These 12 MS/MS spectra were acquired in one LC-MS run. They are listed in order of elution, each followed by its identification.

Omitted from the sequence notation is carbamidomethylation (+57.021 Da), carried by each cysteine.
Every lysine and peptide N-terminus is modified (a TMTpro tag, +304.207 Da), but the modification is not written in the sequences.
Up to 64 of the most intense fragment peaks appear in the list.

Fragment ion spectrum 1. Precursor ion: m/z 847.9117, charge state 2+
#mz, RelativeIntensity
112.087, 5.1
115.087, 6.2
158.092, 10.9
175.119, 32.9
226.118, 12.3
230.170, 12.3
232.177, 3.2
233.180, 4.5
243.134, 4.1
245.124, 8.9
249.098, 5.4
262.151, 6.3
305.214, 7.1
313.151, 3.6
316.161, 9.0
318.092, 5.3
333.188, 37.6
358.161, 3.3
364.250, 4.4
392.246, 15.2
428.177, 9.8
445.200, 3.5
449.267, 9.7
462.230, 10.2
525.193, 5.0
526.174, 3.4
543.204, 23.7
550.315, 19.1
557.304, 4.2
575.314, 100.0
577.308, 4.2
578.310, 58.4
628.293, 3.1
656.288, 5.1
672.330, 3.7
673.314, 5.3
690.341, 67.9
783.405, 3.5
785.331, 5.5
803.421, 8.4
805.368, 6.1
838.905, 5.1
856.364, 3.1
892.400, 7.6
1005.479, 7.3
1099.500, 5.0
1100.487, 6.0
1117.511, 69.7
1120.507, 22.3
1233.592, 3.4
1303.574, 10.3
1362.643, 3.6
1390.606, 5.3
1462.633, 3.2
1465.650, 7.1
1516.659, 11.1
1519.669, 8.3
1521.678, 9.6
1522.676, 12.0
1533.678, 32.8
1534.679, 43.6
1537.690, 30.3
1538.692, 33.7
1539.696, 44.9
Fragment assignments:
* 175.119 = y1 +R
* 262.151 = y2 +S
* 333.188 = y3 +A
* 462.230 = y4 +E
* 575.314 = y5 +I
* 690.341 = y6 +D
* 805.368 = y7 +D
* 892.400 = y8 +S
* 1117.511 = y10 +PQ
* 1303.574 = y12 +GE
* 392.246 = b1 +S
* 449.267 = b2 +G
* 578.310 = b3 +E
* 803.421 = b5 +PQ
* 1005.479 = b7 +SD
* 1120.507 = b8 +D
* 1233.592 = b9 +I
* 1362.643 = b10 +E
* 158.092 = y1-NH3
* 245.124 = y2-NH3
* 316.161 = y3-NH3
* 445.200 = y4-NH3
* 557.304 = y5-H2O
* 672.330 = y6-H2O
* 673.314 = y6-NH3
* 1099.500 = y10-H2O
* 1100.487 = y10-NH3
* 364.250 = a1
* 550.315 = a3
* 838.905 = precursor-H2O^2
* 226.118 = internal PQ
* 243.134 = internal IE
* 313.151 = internal PQS
* 318.092 = internal SDD
* 358.161 = internal DIE
* 428.177 = internal PQSD
* 543.204 = internal PQSDD
* 656.288 = internal PQSDDI
* 112.087 = imm. R-NH3
* 305.214 = cleaved tag
Leading candidate: SGEPQSDDIEASR, probability 0.99
PTMs: only the fixed ones; Chemical formula: C62[13C]7H112N18[15N]2O29; Intensity explained: 68%; Protein match: Ubiquitin-protein ligase E3A (UBE3A, Q05086); Measured neutral mass: 1693.809 Da

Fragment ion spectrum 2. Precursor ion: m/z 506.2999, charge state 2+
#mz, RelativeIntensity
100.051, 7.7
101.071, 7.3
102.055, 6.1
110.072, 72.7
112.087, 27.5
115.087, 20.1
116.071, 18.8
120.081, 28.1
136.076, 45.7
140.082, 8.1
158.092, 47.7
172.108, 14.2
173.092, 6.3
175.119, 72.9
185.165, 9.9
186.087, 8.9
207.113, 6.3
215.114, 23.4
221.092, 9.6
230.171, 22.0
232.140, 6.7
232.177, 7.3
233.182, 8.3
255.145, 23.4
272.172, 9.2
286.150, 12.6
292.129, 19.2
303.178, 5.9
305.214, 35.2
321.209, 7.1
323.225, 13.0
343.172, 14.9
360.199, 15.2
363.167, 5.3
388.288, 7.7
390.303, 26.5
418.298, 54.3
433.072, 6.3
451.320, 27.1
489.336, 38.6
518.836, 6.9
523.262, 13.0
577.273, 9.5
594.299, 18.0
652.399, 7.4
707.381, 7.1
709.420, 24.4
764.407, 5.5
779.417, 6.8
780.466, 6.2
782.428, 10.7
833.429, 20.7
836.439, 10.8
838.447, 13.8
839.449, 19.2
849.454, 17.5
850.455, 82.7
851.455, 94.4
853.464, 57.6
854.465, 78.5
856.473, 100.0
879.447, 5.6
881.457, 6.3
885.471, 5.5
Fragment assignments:
* 175.119 = y1 +R
* 232.140 = y2 +G
* 303.178 = y3 +A
* 360.199 = y4 +G
* 523.262 = y5 +Y
* 594.299 = y6 +A
* 418.298 = b1 +L
* 489.336 = b2 +A
* 652.399 = b3 +Y
* 709.420 = b4 +G
* 158.092 = y1-NH3
* 215.114 = y2-NH3
* 286.150 = y3-NH3
* 343.172 = y4-NH3
* 577.273 = y6-NH3
* 390.303 = a1
* 186.087 = internal GAG
* 292.129 = internal AYG
* 363.167 = internal AYGA
* 112.087 = imm. R-NH3
* 136.076 = imm. Y
* 305.214 = cleaved tag
Leading candidate: LAYGAGR, probability 0.99
PTMs: only the fixed ones; Chemical formula: C39[13C]7H75N11[15N]2O12; Intensity explained: 37%; Protein match: Protein DDI1 homolog 2 (DDI2, Q5TDH0); Measured neutral mass: 1010.585 Da

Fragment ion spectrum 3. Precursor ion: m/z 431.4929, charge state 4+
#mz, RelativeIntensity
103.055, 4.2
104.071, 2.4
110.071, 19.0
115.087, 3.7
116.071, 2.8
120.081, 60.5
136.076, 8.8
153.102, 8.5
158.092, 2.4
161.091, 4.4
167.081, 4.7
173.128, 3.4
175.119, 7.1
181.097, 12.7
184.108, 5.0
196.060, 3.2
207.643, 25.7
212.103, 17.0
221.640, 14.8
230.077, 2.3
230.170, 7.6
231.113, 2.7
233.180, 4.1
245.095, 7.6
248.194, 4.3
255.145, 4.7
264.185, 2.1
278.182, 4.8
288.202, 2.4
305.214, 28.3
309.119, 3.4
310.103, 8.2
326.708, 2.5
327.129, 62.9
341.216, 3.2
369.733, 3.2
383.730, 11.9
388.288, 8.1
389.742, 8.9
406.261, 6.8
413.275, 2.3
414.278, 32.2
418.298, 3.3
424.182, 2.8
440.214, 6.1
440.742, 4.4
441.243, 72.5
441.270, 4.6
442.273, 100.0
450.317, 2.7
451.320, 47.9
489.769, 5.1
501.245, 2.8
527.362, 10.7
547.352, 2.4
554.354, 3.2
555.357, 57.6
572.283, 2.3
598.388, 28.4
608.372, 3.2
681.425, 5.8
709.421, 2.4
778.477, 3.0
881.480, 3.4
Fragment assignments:
* 451.320 = y1 +K
* 598.388 = y2 +F
* 442.273 = b1 +H
* 221.640 = b1^2
* 555.357 = b2 +L
* 278.182 = b2^2
* 326.708 = b3^2 +P
* 383.730 = b4^2 +N
* 881.480 = b5 +D
* 441.243 = b5^2
* 489.769 = b6^2 +P
* 681.425 = y3-CH4SO
* 778.477 = y4-CH4SO
* 414.278 = a1
* 527.362 = a2
* 184.108 = internal PN-CO
* 212.103 = internal PN
* 230.077 = internal ND
* 245.095 = internal PM[+15.9949]
* 327.129 = internal PND
* 424.182 = internal PNDP
* 440.214 = internal LPND
* 110.071 = imm. H
* 120.081 = imm. F
* 305.214 = cleaved tag
Leading candidate: HLPNDPM[+15.9949]FK, probability 0.99
PTMs: oxidation on M7; Chemical formula: C66[13C]14H125N15[15N]4O20S; Intensity explained: 76%; Protein match: Citrate synthase, mitochondrial (CS, O75390); Measured neutral mass: 1721.942 Da

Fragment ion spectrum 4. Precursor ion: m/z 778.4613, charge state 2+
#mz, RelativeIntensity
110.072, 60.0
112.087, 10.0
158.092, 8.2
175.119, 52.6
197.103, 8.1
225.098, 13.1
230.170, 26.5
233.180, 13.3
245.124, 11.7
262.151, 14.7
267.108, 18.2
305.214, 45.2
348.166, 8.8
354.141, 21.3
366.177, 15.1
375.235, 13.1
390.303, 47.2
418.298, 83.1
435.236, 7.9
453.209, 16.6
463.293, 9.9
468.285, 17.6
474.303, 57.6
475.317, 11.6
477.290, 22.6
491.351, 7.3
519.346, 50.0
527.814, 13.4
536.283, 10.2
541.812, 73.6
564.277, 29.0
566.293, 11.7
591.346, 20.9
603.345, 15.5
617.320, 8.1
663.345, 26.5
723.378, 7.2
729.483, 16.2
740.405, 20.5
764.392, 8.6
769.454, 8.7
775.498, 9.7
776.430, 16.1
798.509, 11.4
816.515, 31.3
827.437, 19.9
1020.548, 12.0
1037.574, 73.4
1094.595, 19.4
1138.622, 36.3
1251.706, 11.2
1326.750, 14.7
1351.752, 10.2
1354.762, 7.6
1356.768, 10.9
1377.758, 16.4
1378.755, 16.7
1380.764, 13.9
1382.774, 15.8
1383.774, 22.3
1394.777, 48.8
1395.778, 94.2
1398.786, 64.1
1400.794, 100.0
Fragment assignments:
* 175.119 = y1 +R
* 262.151 = y2 +S
* 375.235 = y3 +I
* 474.303 = y4 +V
* 603.345 = y5 +E
* 740.405 = y6 +H
* 827.437 = y7 +S
* 1037.574 = y9 +PL
* 1138.622 = y10 +T
* 418.298 = b1 +L
* 519.346 = b2 +T
* 729.483 = b4 +PL
* 816.515 = b5 +S
* 477.290 = b6^2 +H
* 541.812 = b7^2 +E
* 591.346 = b8^2 +V
* 158.092 = y1-NH3
* 245.124 = y2-NH3
* 723.378 = y6-NH3
* 1020.548 = y9-NH3
* 798.509 = b5-H2O
* 468.285 = b6-H2O^2
* 390.303 = a1
* 491.351 = a2
* 769.454 = precursor-H2O^2
* 197.103 = internal SH-CO
* 225.098 = internal SH
* 267.108 = internal HE
* 348.166 = internal HEV-H2O
* 354.141 = internal SHE
* 366.177 = internal HEV
* 435.236 = internal PLSH
* 453.209 = internal SHEV
* 564.277 = internal PLSHE
* 663.345 = internal PLSHEV
* 110.072 = imm. H
* 112.087 = imm. R-NH3
* 305.214 = cleaved tag
Leading candidate: LTPLSHEVISR, probability 0.99
PTMs: only the fixed ones; Chemical formula: C63[13C]7H119N17[15N]2O20; Intensity explained: 63%; Measured neutral mass: 1554.908 Da

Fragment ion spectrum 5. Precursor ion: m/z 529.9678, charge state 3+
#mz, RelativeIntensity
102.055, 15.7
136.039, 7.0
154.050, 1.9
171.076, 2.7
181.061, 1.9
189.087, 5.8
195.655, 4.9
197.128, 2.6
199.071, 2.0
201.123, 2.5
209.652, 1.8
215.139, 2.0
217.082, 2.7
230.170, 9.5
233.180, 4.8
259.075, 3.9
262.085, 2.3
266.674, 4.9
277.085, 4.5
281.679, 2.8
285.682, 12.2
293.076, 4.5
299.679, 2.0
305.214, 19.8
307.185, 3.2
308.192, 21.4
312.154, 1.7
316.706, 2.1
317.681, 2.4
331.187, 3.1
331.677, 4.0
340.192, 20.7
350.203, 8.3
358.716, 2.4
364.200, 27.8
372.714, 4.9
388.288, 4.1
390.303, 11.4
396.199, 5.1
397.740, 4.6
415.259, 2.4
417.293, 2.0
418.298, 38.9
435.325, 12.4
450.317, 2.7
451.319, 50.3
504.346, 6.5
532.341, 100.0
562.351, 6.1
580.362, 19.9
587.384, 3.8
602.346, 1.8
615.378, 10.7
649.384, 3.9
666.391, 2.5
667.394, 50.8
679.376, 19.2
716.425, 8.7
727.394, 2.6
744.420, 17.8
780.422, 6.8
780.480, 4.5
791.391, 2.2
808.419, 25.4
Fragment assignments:
* 451.319 = y1 +K
* 580.362 = y2 +E
* 667.394 = y3 +S
* 780.480 = y4 +L
* 418.298 = b1 +L
* 532.341 = b2 +N
* 679.376 = b3 +M[+15.9949]
* 808.419 = b4 +E
* 562.351 = y2-H2O
* 281.679 = y2-H2O^2
* 649.384 = y3-H2O
* 615.378 = b3-CH4SO
* 744.420 = b4-CH4SO
* 791.391 = b4-NH3
* 390.303 = a1
* 504.346 = a2
* 780.422 = a4
* 189.087 = internal SE-CO
* 199.071 = internal SE-H2O
* 201.123 = internal LS
* 217.082 = internal SE
* 259.075 = internal M[+15.9949]E-H2O
* 262.085 = internal NM[+15.9949]
* 277.085 = internal M[+15.9949]E
* 102.055 = imm. E
* 305.214 = cleaved tag
Leading candidate: LNM[+15.9949]ELSEK, probability 0.99
PTMs: oxidation on M3; Chemical formula: C56[13C]14H120N12[15N]4O22S; Intensity explained: 67%; Protein match: Endoplasmic reticulum resident protein 29 (ERP29, P30040); Measured neutral mass: 1586.882 Da

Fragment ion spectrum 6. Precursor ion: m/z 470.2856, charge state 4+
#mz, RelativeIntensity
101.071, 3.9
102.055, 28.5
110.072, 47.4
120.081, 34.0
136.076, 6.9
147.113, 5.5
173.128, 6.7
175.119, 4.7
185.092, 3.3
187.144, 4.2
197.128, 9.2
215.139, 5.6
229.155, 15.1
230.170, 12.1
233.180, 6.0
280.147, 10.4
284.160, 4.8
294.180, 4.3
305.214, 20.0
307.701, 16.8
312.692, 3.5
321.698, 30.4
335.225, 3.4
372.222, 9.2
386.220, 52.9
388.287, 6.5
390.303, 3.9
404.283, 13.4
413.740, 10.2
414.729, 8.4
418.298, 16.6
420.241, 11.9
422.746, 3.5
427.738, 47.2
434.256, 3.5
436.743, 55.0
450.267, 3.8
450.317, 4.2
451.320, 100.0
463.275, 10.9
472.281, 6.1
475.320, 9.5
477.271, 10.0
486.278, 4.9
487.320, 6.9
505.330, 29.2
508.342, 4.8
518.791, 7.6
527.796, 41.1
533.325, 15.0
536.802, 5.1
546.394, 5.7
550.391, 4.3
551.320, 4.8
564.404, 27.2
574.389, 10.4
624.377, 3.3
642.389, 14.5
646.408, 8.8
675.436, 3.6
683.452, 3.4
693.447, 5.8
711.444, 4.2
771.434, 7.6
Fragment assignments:
* 451.320 = y1 +K
* 564.404 = y2 +L
* 693.447 = y3 +E
* 418.298 = b1 +L
* 505.330 = b2 +S
* 642.389 = b3 +H
* 321.698 = b3^2
* 771.434 = b4 +E
* 386.220 = b4^2
* 436.743 = b5^2 +T
* 486.278 = b6^2 +V
* 536.802 = b7^2 +T
* 546.394 = y2-H2O
* 675.436 = y3-H2O
* 487.320 = b2-H2O
* 624.377 = b3-H2O
* 312.692 = b3-H2O^2
* 427.738 = b5-H2O^2
* 477.271 = b6-H2O^2
* 527.796 = b7-H2O^2
* 390.303 = a1
* 187.144 = internal TI-CO
* 197.128 = internal TI-H2O
* 215.139 = internal TI
* 102.055 = imm. E
* 110.072 = imm. H
* 305.214 = cleaved tag
Leading candidate: LSHETVTIELK, probability 0.99
PTMs: only the fixed ones; Chemical formula: C72[13C]14H146N16[15N]4O25; Intensity explained: 66%; Protein match: Small nuclear ribonucleoprotein Sm D1 (SNRPD1, P62314); Measured neutral mass: 1877.113 Da

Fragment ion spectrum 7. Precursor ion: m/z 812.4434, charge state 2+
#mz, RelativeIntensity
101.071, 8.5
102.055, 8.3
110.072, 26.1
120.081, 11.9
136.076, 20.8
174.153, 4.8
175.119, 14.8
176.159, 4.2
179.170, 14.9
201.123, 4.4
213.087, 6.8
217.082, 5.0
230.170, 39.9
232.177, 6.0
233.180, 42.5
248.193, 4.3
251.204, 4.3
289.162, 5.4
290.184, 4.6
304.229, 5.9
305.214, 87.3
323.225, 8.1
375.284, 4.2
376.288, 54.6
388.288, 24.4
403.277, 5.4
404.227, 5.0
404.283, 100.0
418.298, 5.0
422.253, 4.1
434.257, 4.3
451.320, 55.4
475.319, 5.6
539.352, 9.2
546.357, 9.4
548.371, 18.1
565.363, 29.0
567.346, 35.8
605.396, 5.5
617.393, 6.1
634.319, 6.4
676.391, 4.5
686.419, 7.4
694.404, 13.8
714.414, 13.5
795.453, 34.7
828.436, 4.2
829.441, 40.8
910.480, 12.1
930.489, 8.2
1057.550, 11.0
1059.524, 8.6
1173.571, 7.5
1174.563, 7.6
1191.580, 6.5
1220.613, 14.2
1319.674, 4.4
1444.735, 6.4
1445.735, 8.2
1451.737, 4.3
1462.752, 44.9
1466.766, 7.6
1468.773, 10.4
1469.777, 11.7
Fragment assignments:
* 451.320 = y1 +K
* 565.363 = y2 +N
* 694.404 = y3 +E
* 795.453 = y4 +T
* 910.480 = y5 +D
* 1057.550 = y6 +F
* 1220.613 = y7 +Y
* 404.283 = b1 +V
* 567.346 = b2 +Y
* 714.414 = b3 +F
* 829.441 = b4 +D
* 930.489 = b5 +T
* 1059.524 = b6 +E
* 1173.571 = b7 +N
* 676.391 = y3-H2O
* 376.288 = a1
* 539.352 = a2
* 686.419 = a3
* 217.082 = internal DT
* 102.055 = imm. E
* 120.081 = imm. F
* 136.076 = imm. Y
* 305.214 = cleaved tag
Leading candidate: VYFDTENK, probability 0.99
PTMs: only the fixed ones; Chemical formula: C62[13C]14H116N12[15N]4O22; Intensity explained: 58%; Protein match: Elongation factor G, mitochondrial (GFM1, Q96RP9); Measured neutral mass: 1622.872 Da

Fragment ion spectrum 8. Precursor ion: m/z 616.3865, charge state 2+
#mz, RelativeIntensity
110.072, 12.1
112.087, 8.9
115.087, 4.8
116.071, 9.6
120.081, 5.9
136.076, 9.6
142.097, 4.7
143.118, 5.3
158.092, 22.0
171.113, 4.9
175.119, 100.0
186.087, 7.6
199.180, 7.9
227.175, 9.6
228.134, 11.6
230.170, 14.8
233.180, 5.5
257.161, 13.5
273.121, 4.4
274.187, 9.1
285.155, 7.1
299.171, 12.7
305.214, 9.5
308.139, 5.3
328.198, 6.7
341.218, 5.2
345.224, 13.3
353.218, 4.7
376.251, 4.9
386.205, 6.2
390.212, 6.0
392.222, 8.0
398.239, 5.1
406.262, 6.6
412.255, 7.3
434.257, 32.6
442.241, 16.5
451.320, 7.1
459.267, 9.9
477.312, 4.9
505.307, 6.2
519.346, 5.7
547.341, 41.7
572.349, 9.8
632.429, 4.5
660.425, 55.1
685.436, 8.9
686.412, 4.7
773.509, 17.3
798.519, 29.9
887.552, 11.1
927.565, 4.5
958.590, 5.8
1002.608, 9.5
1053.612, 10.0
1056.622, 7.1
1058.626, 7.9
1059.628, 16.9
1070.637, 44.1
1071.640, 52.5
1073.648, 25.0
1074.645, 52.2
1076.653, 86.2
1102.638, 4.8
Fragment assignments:
* 175.119 = y1 +R
* 274.187 = y2 +V
* 345.224 = y3 +A
* 459.267 = y4 +N
* 572.349 = y5 +I
* 685.436 = y6 +I
* 798.519 = y7 +I
* 434.257 = b1 +E
* 547.341 = b2 +I
* 660.425 = b3 +I
* 773.509 = b4 +I
* 887.552 = b5 +N
* 958.590 = b6 +A
* 158.092 = y1-NH3
* 257.161 = y2-NH3
* 328.198 = y3-NH3
* 442.241 = y4-NH3
* 406.262 = a1
* 519.346 = a2
* 632.429 = a3
* 143.118 = internal AV-CO
* 171.113 = internal AV
* 186.087 = internal NA
* 199.180 = internal II-CO
* 227.175 = internal II
* 228.134 = internal IN
* 285.155 = internal NAV
* 299.171 = internal INA
* 341.218 = internal IIN
* 398.239 = internal INAV
* 412.255 = internal IINA
* 112.087 = imm. R-NH3
* 305.214 = cleaved tag
Leading candidate: EIIINAVR, probability 0.99
PTMs: only the fixed ones; Chemical formula: C49[13C]7H99N13[15N]2O15; Intensity explained: 54%; Protein match: Ribonucleoside-diphosphate reductase subunit M2 (RRM2, P31350); Measured neutral mass: 1230.758 Da

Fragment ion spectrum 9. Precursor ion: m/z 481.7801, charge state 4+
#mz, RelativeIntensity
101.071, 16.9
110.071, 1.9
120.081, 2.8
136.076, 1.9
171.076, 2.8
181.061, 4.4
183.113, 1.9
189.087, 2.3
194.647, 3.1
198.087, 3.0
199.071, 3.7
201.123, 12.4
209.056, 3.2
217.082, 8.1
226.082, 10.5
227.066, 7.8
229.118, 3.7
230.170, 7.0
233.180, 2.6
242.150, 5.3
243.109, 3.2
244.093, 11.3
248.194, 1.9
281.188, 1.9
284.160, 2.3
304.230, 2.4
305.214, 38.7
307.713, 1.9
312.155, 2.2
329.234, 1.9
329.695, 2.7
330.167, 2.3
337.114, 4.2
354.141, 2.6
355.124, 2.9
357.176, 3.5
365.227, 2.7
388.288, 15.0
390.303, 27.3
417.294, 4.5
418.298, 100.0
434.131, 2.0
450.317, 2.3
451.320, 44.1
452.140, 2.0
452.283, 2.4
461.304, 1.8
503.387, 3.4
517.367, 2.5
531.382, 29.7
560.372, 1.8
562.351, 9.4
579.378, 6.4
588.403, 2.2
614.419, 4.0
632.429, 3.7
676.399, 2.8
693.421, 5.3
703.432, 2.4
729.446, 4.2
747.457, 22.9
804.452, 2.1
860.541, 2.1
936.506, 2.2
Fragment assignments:
* 451.320 = y1 +K
* 579.378 = y2 +Q
* 693.421 = y3 +N
* 936.506 = y5 +DQ
* 418.298 = b1 +L
* 531.382 = b2 +I
* 632.429 = b3 +T
* 747.457 = b4 +D
* 860.541 = b5 +L
* 562.351 = y2-NH3
* 676.399 = y3-NH3
* 804.452 = y4-NH3
* 614.419 = b3-H2O
* 729.446 = b4-H2O
* 390.303 = a1
* 503.387 = a2
* 189.087 = internal TD-CO
* 199.071 = internal TD-H2O
* 201.123 = internal DL-CO
* 217.082 = internal TD
* 229.118 = internal DL
* 242.150 = internal LQ
* 243.109 = internal QN
* 244.093 = internal QD
* 312.155 = internal ITD-H2O
* 330.167 = internal ITD
* 357.176 = internal DLQ
* 101.071 = imm. Q
* 305.214 = cleaved tag
Leading candidate: LITDLQDQNQK, probability 0.99
PTMs: only the fixed ones; Chemical formula: C71[13C]14H144N18[15N]4O27; Intensity explained: 76%; Protein match: Kinesin-1 heavy chain (KIF5B, P33176); Measured neutral mass: 1923.091 Da

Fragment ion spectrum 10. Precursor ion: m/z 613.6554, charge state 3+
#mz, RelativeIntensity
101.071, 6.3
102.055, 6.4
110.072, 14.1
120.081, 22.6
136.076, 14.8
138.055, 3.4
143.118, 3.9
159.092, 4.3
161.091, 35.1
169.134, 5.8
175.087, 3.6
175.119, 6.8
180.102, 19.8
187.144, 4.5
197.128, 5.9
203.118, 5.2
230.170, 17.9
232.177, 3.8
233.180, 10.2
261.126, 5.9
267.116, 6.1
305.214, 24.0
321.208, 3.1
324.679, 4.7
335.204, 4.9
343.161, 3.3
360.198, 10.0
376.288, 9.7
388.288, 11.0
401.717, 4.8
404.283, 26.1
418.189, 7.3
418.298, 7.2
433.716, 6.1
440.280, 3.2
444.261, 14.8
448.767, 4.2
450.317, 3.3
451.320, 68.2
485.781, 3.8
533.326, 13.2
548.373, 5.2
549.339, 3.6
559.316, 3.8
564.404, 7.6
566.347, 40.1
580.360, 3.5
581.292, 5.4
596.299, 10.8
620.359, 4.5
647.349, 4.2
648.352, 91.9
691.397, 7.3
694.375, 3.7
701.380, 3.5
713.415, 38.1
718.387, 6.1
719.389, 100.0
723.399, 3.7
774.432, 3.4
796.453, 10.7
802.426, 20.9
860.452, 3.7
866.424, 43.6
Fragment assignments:
* 451.320 = y1 +K
* 566.347 = y2 +D
* 713.415 = y3 +F
* 860.452 = y4 +M[+15.9949]
* 404.283 = b1 +V
* 533.326 = b2 +E
* 648.352 = b3 +D
* 719.389 = b4 +A
* 866.424 = b5 +M[+15.9949]
* 796.453 = y4-CH4SO
* 701.380 = b4-H2O
* 802.426 = b5-CH4SO
* 376.288 = a1
* 620.359 = a3
* 691.397 = a4
* 261.126 = internal M[+15.9949]L
* 102.055 = imm. E
* 120.081 = imm. F
* 305.214 = cleaved tag
Leading candidate: VEDAM[+15.9949]LM[+15.9949]FDK, probability 0.99
PTMs: oxidation on M5 and oxidation on M7; Chemical formula: C68[13C]14H133N13[15N]4O25S2; Intensity explained: 62%; Protein match: RNA-binding protein Musashi homolog 2 (MSI2, Q96DH6); Measured neutral mass: 1837.944 Da

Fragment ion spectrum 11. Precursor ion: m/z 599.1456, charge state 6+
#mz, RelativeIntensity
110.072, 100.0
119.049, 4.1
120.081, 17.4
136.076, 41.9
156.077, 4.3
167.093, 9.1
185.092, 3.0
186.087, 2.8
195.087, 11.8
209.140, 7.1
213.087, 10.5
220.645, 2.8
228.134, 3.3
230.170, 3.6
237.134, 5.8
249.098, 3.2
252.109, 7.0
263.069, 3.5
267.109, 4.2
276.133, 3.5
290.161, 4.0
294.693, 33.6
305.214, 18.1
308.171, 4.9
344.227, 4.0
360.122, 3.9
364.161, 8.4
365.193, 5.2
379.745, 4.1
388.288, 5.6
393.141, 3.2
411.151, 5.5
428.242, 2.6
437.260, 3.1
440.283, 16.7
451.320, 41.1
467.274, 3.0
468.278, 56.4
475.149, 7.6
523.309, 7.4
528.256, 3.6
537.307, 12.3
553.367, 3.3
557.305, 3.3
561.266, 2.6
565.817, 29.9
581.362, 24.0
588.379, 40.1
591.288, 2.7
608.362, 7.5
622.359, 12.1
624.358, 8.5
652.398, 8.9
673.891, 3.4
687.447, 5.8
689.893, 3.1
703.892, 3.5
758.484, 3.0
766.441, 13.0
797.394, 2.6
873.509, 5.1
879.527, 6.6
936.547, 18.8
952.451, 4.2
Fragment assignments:
* 451.320 = y1 +K
* 588.379 = y2 +H
* 294.693 = y2^2
* 687.447 = y3 +V
* 344.227 = y3^2
* 758.484 = y4 +A
* 379.745 = y4^2
* 873.509 = y5 +D
* 437.260 = y5^2
* 624.358 = y9^2
* 673.891 = y10^2 +V
* 468.278 = b1 +Y
* 581.362 = b2 +I
* 652.398 = b3 +A
* 766.441 = b4 +N
* 879.527 = b5 +L
* 936.547 = b6 +G
* 537.307 = b7^2 +H
* 565.817 = b8^2 +G
* 622.359 = b9^2 +L
* 703.892 = b10^2 +Y
* 557.305 = b8-NH3^2
* 440.283 = a1
* 553.367 = a2
* 167.093 = internal GH-CO
* 185.092 = internal PD-CO
* 186.087 = internal AN
* 195.087 = internal GH
* 209.140 = internal HV-CO
* 213.087 = internal PD
* 228.134 = internal NL
* 237.134 = internal HV
* 249.098 = internal EH-H2O
* 252.109 = internal GHG
* 263.069 = internal DM[+15.9949]
* 267.109 = internal EH
* 276.133 = internal GAF
* 308.171 = internal LGH
* 360.122 = internal PDM[+15.9949]
* 364.161 = internal PEH
* 365.193 = internal LGHG
* 475.149 = internal PDM[+15.9949]D
* 591.288 = internal PEHVGA
* 110.072 = imm. H
* 120.081 = imm. F
* 136.076 = imm. Y
* 305.214 = cleaved tag
Leading candidate: YIANLGHGLYPDM[+15.9949]DPEHVGAFVDAVHK, probability 0.99
PTMs: oxidation on M13; Chemical formula: C151[13C]14H247N37[15N]4O46S; Intensity explained: 90%; Protein match: Uroporphyrinogen decarboxylase (UROD, P06132); Measured neutral mass: 3588.830 Da

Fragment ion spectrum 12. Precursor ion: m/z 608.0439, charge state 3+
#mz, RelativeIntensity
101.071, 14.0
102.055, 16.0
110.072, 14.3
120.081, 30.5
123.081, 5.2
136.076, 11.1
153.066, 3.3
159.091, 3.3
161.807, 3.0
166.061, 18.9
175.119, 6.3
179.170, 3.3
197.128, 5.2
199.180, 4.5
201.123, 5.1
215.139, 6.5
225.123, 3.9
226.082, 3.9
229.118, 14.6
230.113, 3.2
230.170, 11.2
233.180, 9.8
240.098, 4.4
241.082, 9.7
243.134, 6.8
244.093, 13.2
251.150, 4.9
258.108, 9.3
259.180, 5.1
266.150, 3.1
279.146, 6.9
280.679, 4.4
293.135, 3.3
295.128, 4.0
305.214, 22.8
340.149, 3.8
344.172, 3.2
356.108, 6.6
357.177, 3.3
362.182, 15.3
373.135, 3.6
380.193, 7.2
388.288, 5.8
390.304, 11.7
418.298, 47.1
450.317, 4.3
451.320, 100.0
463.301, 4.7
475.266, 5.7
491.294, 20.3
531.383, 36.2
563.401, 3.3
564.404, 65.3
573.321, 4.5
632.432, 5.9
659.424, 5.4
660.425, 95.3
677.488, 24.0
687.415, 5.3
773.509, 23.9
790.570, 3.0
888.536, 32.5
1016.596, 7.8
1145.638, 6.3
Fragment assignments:
* 451.320 = y1 +K
* 564.404 = y2 +I
* 677.488 = y3 +L
* 418.298 = b1 +I
* 531.383 = b2 +L
* 660.425 = b3 +E
* 773.509 = b4 +L
* 888.536 = b5 +D
* 1016.596 = b6 +Q
* 1145.638 = b7 +E
* 390.304 = a1
* 632.432 = a3
* 201.123 = internal LD-CO
* 215.139 = internal LE-CO
* 225.123 = internal LE-H2O
* 229.118 = internal LD
* 230.113 = internal QE-CO
* 240.098 = internal QE-H2O
* 243.134 = internal LE
* 244.093 = internal DQ
* 258.108 = internal QE
* 357.177 = internal LDQ
* 373.135 = internal DQE
* 101.071 = imm. Q
* 102.055 = imm. E
* 305.214 = cleaved tag
Leading candidate: ILELDQELIK, probability 0.99
PTMs: only the fixed ones; Chemical formula: C71[13C]14H146N14[15N]4O24; Intensity explained: 68%; Protein match: DNA repair protein RAD50 (RAD50, Q92878); Measured neutral mass: 1821.110 Da

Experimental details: Sampled organism(s): Homo sapiens. Recorded for this sample: strain: PC3; fraction: 12. Digested with trypsin. Instrument used: Q Exactive. Fragmentation used: HCD.